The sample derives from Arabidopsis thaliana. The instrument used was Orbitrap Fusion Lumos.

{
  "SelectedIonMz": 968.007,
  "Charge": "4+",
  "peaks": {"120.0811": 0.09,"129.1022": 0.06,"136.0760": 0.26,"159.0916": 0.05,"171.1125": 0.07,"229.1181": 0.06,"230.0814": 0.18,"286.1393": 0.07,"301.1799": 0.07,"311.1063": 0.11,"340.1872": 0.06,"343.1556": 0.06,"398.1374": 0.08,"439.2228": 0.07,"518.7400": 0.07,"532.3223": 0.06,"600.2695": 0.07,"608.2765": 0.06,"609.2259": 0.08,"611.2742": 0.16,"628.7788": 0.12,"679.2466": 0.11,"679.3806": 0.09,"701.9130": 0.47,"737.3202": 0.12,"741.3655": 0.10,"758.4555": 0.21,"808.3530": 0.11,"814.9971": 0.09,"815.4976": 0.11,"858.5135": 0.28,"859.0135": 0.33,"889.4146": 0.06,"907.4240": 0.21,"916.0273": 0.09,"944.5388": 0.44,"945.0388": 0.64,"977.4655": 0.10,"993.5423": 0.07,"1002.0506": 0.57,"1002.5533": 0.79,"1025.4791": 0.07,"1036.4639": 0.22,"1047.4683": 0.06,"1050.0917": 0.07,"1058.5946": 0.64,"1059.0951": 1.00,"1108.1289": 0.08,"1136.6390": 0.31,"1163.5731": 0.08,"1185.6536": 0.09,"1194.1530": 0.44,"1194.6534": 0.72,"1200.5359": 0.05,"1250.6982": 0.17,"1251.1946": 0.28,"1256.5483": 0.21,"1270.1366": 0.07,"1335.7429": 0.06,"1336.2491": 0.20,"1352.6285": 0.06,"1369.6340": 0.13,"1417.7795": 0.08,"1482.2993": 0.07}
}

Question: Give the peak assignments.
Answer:
y19^2+ isotope 1059.10
y18^2+ isotope 1002.55
y22^2+ isotope 1194.65
y17^2+ isotope 945.04
y19^2+ 1058.59
y18^2+ 1002.05
y12^2+ 701.91
y17^2+ 944.54
y22^2+ 1194.15
y15^2+ isotope 859.01
y21^2+ 1136.64
y23^2+ isotope 1251.19
y15^2+ 858.51
imm Y 136.08
b9 1036.46
b11 1256.55
b8 907.42
y13^2+ 758.46
y23^2+ 1250.70
b12 1369.63
b6 737.32
y14^2+ isotope 815.50
b7 808.35
b2 311.11
y14^2+ 815.00
y16^2+ 916.03
y20^2+ 1108.13
b3 398.14
y18-17^2+ 993.54
internal-AV 171.11
internal-IDG 286.14
y9^2+ 532.32
internal-PIE 340.19
y25^2+ 1335.74
b8-18 889.41
internal-VE 229.12
b5 608.28

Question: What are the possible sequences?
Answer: YM[Oxidation]SPIEAVEYGLIDGVIDGDSIIPLEPVPDRVKPR (high)

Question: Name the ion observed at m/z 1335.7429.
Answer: The peak at m/z 1335.7429 comes from y25^2+, that is, the last 25 residues (GLIDGVIDGDSIIPLEPVPDRVKPR), charge 2+.

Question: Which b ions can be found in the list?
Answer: b2, b3, b5, b6, b7, b8, b9, b11 and b12.

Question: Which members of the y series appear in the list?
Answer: y9, y12, y13, y14, y15, y16, y17, y18, y19, y20, y21, y22, y23 and y25.